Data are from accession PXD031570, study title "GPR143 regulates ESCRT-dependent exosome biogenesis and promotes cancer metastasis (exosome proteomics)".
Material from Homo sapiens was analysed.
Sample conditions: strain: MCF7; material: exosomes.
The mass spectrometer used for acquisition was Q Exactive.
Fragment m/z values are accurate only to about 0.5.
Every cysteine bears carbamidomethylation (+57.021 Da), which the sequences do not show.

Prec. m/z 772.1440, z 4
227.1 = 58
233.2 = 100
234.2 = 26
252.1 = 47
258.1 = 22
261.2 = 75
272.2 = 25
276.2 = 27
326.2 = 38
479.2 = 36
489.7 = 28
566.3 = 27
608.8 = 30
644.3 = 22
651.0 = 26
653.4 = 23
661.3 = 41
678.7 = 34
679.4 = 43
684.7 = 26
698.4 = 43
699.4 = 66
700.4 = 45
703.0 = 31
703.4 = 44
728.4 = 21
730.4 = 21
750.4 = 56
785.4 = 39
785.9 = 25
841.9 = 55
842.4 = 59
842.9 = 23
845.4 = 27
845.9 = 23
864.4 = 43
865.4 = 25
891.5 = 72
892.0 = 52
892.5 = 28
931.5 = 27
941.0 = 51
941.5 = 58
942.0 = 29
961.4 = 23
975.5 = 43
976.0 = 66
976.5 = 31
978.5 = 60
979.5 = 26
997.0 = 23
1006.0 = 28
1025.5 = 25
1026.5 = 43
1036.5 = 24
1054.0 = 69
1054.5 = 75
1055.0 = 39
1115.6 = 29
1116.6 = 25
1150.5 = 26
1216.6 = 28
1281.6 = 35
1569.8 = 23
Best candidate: unassigned
Observed mass: 3084.547 Da